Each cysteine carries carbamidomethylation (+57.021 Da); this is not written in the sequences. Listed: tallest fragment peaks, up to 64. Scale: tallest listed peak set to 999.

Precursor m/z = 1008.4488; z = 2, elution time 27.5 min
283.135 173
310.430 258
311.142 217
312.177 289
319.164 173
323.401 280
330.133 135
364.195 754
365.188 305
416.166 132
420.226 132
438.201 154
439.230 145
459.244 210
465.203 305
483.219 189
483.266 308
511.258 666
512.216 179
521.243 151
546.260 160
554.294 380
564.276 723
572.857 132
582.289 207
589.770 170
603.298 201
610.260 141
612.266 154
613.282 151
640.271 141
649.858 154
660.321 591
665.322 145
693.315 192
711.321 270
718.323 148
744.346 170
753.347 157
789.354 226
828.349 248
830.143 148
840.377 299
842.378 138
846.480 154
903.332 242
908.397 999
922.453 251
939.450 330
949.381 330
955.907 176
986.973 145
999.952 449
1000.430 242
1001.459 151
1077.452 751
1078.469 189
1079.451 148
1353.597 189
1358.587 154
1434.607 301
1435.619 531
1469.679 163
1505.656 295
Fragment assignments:
mz,ion
312.177,y2
459.244,y3
603.298,y5
660.321,y6
789.354,y7
949.381,y8
1077.452,y9
1434.607,y12
1505.656,y13
908.397,y15++
511.258,b4
582.289,b5
840.377,b7
939.450,b8
564.276,b5-H2O
693.315,b6-H2O
554.294,a5
999.952,parent-NH3++
311.142,int YF
Call: TVYFAEEVQCEGGSFHR (high, 99%)
Modified residues: only the fixed ones | Chemical formula: C88H126N24O29S | Monoisotopic mass: 2014.8843 Da | Precursor mass error: -0.6 ppm | Intensity explained: 46% | Cleavages seen: 11 of 16 | Order taken from the database: T1-V2, Y3-F4, G13-S14, H16-R17

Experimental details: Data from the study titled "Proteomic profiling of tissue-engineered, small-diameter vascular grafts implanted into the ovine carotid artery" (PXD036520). Species of origin: Ovis aries. Protease used: trypsin. Instrument for these spectra: timsTOF Pro.